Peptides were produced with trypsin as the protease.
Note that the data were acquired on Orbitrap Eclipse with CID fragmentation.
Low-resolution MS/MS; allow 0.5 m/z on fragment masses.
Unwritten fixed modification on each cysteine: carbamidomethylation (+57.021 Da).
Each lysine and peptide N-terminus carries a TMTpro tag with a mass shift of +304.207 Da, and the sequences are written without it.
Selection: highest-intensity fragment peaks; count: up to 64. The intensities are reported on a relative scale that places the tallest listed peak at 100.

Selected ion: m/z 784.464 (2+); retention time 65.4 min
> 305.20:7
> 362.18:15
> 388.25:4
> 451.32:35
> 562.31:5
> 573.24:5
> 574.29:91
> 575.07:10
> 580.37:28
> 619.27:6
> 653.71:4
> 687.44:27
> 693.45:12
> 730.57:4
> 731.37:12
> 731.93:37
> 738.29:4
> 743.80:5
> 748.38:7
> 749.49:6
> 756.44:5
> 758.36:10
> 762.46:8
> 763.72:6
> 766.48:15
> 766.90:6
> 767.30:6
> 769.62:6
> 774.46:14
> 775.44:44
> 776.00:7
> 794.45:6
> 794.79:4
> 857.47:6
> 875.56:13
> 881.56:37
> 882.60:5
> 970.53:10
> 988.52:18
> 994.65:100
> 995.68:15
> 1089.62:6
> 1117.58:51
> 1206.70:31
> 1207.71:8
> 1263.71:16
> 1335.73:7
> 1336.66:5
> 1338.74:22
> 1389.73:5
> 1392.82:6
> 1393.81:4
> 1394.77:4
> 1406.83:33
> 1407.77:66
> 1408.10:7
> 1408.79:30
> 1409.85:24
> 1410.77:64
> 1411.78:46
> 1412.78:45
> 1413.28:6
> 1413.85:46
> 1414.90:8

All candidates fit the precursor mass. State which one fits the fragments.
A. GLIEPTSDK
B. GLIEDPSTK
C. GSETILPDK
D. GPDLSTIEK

D fits best.

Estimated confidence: secure, 99%
Marked peaks:
y1 451.32
y2 580.37
y3 693.45
y4 794.45
y5 881.56
y6 994.65
y8 1206.70
b1 362.18
b3 574.29
b4 687.44
b5 774.46
b6 875.56
b7 988.52
b8 1117.58
y2-H2O 562.31
b5-H2O 756.44
b6-H2O 857.47
b7-H2O 970.53
a8 1089.62
parent-H2O²⁺ 775.44
y5 13C 882.60
y6 13C 995.68
y8 13C 1207.71